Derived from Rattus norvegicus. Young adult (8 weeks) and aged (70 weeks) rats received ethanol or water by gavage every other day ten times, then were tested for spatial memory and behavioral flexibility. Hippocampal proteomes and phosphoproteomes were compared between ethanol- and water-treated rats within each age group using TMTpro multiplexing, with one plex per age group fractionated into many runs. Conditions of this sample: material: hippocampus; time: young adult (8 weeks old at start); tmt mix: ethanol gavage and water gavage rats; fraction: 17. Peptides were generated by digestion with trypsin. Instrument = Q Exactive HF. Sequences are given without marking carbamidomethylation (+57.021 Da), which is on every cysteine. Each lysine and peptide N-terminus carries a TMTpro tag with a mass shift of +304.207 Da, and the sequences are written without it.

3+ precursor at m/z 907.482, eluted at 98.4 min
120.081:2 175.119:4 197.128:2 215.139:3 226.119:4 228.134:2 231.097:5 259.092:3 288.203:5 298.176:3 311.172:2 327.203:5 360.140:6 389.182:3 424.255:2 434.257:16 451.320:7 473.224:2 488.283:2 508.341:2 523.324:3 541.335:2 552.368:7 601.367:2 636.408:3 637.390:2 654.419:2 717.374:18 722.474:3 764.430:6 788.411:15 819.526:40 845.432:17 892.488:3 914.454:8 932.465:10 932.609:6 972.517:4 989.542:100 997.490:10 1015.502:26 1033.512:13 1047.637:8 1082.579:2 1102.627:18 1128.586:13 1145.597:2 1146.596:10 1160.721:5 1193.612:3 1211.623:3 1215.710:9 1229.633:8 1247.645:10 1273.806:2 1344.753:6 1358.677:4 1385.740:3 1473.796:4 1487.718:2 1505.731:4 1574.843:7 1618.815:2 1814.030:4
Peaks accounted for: 175.119 [y1], 197.128 [internal TI-H2O], 215.139 [internal TI], 226.119 [internal PQ], 231.097 [internal TE], 259.092 [internal EE], 288.203 [y2], 360.140 [internal TEE], 389.182 [internal PQY], 434.257 [b1], 473.224 [internal ITEE], 488.283 [y4], 601.367 [y5], 717.374 [b4], 764.430 [y6], 788.411 [b5], 845.432 [b6], 892.488 [y7], 914.454 [b7-H2O], 932.465 [b7], 972.517 [y8-NH3], 989.542 [y8], 1015.502 [b8-H2O], 1033.512 [b8], 1102.627 [y9], 1128.586 [b9-H2O], 1146.596 [b9], 1215.710 [y10], 1229.633 [b10-H2O], 1247.645 [b10], 1344.753 [y11], 1358.677 [b11-H2O], 1473.796 [y12], 1487.718 [b12-H2O], 1505.731 [b12], 1574.843 [y13], 1618.815 [b13]
Peptide call: EPGEAGSTITEELIPQYLAELR
Probability: 0.99
Modifications: only the fixed ones | Explained intensity: 73% | Precursor neutral mass: 2719.424 Da | Order not shown by the fragments: P2-E4, A19-E20